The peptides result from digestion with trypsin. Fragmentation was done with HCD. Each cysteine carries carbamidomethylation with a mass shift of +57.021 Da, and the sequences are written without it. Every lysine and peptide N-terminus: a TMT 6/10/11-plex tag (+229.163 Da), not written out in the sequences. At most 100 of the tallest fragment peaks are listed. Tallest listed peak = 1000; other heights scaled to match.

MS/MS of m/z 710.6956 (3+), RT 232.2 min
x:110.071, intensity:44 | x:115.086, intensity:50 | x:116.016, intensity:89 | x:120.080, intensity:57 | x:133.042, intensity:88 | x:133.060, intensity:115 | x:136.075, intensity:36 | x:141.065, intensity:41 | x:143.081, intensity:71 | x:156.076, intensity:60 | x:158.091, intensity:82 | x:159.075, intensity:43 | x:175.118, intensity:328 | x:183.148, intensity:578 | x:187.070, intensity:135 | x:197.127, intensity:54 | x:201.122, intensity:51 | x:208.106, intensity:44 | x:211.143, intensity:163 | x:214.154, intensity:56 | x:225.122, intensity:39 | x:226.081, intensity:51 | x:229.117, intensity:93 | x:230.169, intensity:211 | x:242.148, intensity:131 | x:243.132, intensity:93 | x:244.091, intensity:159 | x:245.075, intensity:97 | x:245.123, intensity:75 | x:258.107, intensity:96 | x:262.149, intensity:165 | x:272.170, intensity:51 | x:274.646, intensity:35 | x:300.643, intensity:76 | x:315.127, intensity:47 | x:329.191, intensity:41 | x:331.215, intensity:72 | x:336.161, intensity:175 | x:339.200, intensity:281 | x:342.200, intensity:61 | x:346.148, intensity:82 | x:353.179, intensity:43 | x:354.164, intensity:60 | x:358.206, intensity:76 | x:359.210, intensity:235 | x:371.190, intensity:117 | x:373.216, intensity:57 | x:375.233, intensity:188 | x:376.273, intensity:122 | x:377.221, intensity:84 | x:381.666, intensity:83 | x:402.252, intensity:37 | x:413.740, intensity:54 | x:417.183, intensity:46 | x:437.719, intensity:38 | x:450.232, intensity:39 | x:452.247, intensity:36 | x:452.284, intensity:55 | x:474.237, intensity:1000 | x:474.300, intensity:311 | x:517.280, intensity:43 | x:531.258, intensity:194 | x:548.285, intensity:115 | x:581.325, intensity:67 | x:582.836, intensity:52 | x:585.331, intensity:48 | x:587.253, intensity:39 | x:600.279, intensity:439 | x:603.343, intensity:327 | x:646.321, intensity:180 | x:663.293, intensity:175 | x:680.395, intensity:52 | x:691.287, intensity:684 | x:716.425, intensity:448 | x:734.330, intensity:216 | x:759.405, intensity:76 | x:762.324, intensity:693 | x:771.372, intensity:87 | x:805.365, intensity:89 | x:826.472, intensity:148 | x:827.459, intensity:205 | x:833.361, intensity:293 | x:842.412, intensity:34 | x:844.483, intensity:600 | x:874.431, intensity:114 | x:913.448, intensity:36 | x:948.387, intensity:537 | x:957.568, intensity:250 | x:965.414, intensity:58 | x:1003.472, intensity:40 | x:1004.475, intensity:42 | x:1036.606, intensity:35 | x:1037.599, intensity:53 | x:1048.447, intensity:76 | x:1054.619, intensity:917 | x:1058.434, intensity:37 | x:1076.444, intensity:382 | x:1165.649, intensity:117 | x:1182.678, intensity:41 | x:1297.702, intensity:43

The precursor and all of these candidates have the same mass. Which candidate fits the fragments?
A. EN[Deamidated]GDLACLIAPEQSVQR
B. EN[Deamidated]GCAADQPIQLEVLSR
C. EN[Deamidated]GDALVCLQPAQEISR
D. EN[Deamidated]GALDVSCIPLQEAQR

B
Ion matches (b and y): 5 for A, 19 for B, 6 for C and 4 for D.

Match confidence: firm, 99%
Fragment matches: 115.09 is int AA-CO, 133.04 is imm. C(cam), 143.08 is int AA, 158.09 is y_1-NH3+, 159.08 is int AD-CO, 175.12 is y_1+, 183.15 is int PI-CO, 187.07 is int AD, 201.12 is int LS, 211.14 is int PI, 214.15 is int IQ-CO, 225.12 is int LE-H2O, 229.12 is int EV, 230.17 is cleaved tag, 242.15 is int IQ, 243.13 is int LE, 244.09 is int DQ, 245.12 is y_2-NH3+, 258.11 is int AAD, 262.15 is y_2+, 315.13 is int ADQ, 331.22 is a_1+, 339.20 is int QPI, 342.20 is int LEV, 353.18 is int QLE-H2O, 358.21 is y_3-NH3+, 359.21 is b_1+, 371.19 is int QLE, 375.23 is y_3+, 413.74 is y_7-H2O++, 452.28 is int PIQL, 474.24 is b_2+, 474.30 is y_4+, 531.26 is b_3+, 581.33 is int PIQLE, 582.84 is y_10-H2O++, 585.33 is y_5-H2O+, 603.34 is y_5+, 663.29 is a_4+, 680.40 is int PIQLEV, 691.29 is b_4+, 716.43 is y_6+, 734.33 is a_5+, 762.32 is b_5+, 805.37 is a_6+, 826.47 is y_7-H2O+, 827.46 is y_7-NH3+, 833.36 is b_6+, 844.48 is y_7+, 948.39 is b_7+, 957.57 is y_8+, 1036.61 is y_9-H2O+, 1037.60 is y_9-NH3+, 1048.45 is a_8+, 1054.62 is y_9+, 1058.43 is b_8-H2O+, 1076.44 is b_8+, 1165.65 is y_10-NH3+, 1182.68 is y_10+, 1297.70 is y_11+